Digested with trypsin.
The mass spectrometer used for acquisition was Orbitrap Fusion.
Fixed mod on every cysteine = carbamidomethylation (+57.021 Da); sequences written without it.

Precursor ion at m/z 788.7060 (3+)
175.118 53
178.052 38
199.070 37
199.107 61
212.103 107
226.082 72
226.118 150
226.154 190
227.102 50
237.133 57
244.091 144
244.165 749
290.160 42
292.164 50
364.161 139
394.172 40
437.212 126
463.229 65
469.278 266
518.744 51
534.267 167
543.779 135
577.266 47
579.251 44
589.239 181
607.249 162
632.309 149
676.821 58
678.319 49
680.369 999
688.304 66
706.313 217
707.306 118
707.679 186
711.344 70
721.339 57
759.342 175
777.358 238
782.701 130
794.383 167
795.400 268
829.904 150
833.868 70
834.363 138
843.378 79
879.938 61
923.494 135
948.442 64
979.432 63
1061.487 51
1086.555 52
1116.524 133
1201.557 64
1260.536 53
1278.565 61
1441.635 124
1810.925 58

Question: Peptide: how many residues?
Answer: Residues: 21.

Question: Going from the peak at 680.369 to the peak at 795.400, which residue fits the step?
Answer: Observed 115.031, residue mass 115.027, matched to aspartate (D).

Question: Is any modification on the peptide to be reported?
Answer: None.

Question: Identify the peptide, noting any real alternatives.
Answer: ENPEHVAPTSTDYKDPNPQPK [secure, 99%]

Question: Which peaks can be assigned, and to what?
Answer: 680.369 is y6; 244.165 is y2; 795.400 is y7; 469.278 is y4; 777.358 is b7; 706.313 is b6; 226.154 is y2-H2O; 707.679 is y19+++; 589.239 is b5-H2O; 759.342 is b7-H2O; 534.267 is PEHVA internal; 794.383 is y14++; 607.249 is b5; 226.118 is PQ internal; 829.904 is y15++; 244.091 is b2; 364.161 is PEH internal; 834.363 is b15-NH3++; 543.779 is y9++; 923.494 is y8; 782.701 is precursor-H2O+++; 437.212 is EHVA internal; 1441.635 is b13; 212.103 is NP internal; 226.082 is b2-H2O; 833.868 is b15-H2O++; 688.304 is b6-H2O; 463.229 is PEHV internal; 199.107 is PT internal; 1278.565 is b12; 237.133 is HV internal; 1260.536 is b12-H2O; 1086.555 is y9; 292.164 is y5++; 227.102 is PE internal; 678.319 is a6; 579.251 is a5